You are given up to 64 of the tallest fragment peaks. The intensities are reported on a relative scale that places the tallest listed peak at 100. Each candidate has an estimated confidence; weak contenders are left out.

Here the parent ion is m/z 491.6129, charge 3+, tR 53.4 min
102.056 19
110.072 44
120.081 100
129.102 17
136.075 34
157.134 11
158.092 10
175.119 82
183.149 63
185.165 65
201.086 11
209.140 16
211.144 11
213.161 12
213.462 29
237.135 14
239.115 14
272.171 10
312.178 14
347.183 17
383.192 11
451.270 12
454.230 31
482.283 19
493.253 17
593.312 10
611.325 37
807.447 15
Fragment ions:
mz,ion
175.119,y1 +R
312.178,y2 +H
482.283,y4 +AV
611.325,y5 +E
807.447,y7 +PV
213.161,b2 +VI
158.092,y1-NH3
593.312,y5-H2O
347.183,y6-NH3^2
185.165,a2
183.149,internal-IP-CO
201.086,internal-EA
209.140,internal-VH-CO
211.144,internal-IP
237.135,internal-VH
383.192,internal-PLGD
454.230,internal-PLGDA
102.056,immonium E
110.072,immonium H
Match: VIPLGDAPVEAVHR
Chance of being right: 90%
Modified residues: none
Monoisotopic mass: 1471.8147 Da
Error: +1.5 ppm
Cleavages seen: 6 of 13
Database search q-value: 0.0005
Stretches of unproven order: V1-I2, P3-A7, P8-V9, A11-V12

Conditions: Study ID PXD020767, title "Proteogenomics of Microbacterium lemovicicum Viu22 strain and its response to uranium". The sample comes from Microbacterium sp. LEw-1055. The digestion used trypsin. Data acquired on Q Exactive HF.